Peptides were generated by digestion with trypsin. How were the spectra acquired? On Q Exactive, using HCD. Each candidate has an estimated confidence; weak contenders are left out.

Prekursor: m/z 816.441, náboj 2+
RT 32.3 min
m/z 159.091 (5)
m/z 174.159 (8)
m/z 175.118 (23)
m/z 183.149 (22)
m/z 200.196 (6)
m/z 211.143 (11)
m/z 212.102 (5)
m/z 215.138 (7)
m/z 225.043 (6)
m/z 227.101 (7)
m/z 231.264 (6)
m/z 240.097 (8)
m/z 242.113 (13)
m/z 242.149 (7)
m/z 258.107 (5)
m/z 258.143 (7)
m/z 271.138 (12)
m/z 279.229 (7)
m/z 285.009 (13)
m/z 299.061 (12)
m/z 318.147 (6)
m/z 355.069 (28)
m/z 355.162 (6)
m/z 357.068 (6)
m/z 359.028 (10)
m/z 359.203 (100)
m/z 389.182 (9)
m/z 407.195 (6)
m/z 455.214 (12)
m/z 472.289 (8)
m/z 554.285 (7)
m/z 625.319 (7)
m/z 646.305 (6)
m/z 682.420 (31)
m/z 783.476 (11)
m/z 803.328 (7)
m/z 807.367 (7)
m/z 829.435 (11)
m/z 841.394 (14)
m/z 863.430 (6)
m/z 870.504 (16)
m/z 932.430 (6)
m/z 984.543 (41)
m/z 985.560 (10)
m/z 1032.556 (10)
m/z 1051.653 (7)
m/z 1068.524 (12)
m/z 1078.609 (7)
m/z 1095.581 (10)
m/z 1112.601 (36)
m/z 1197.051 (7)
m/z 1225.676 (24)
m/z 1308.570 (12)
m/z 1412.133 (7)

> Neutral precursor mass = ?
Mass (neutral) 1630.867 Da, computed as (m/z − 1.00728) × 2.

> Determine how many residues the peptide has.
The peptide has 15 residues.

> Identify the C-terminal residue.
That is arginine (R).

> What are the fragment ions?
175.118 → y_1
359.203 → y_3
472.289 → y_4
682.420 → y_6
783.476 → y_7
870.504 → y_8
984.543 → y_9
1112.601 → y_10
1225.676 → y_11
407.195 → b_4
1095.581 → y_10-NH3
242.113 → b_3-H2O
389.182 → b_4-H2O
932.430 → b_9-H2O
183.149 → int. PL-CO
211.143 → int. PL
242.149 → int. LQ

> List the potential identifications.
ASTFLQNSTPLIPSR [almost certain]

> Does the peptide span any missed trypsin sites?
No missed cleavages.

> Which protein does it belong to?
alanine--glyoxylate transaminase (LOC104225772, A0A1U7WMP7, Nicotiana sylvestris), residues 386 to 400 (other genes whose proteins hold it: 1).